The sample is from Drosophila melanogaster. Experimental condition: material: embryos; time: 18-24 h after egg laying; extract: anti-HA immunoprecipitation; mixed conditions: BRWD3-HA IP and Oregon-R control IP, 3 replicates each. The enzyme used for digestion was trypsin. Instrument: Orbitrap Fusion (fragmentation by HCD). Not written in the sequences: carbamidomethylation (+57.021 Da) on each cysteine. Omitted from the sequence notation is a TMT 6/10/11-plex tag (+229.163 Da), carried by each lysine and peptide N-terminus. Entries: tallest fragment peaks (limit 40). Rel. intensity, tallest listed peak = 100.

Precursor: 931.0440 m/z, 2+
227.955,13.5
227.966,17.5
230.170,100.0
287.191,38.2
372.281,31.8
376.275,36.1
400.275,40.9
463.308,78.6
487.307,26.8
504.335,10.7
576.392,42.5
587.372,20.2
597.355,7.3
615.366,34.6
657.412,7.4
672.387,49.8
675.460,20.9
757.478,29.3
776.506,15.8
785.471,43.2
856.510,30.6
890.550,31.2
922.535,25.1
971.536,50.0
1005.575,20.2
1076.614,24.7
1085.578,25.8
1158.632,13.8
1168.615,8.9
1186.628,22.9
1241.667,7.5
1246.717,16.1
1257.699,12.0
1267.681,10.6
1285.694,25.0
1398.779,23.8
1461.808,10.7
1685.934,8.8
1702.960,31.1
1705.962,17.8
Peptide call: GISQGLADNTVISK
Match confidence: 99%
PTMs: only the fixed ones
Monoisotopic mass: 1860.0722 Da
Precursor error: +0.7 ppm
Matched intensity: 89%
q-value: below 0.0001
Source protein: threonine--tRNA ligase (ThrRS, Q8MRL7)
Protein positions: 134-147
Protein's organism: Drosophila melanogaster
Neutral mass: 1860.073 Da
Ion assignments: intact tag (230.170), y2 (463.308), b8 (971.536), b5 (672.387), b6 (785.471), y3 (576.392), b2 (400.275), b1 (287.191), y1 (376.275), b4 (615.366), a2 (372.281), y6 (890.550), b7 (856.510), a6 (757.478), b3 (487.307), b9 (1085.578), parent-NH3^2+ (922.535), b11 (1285.694), y8 (1076.614), b12 (1398.779), b10 (1186.628), y4 (675.460), a4 (587.372), y7 (1005.575), y10 (1246.717), y5 (776.506), a10 (1158.632), a11 (1257.699), y12 (1461.808), b11-H2O (1267.681), b10-H2O (1168.615), b4-H2O (597.355)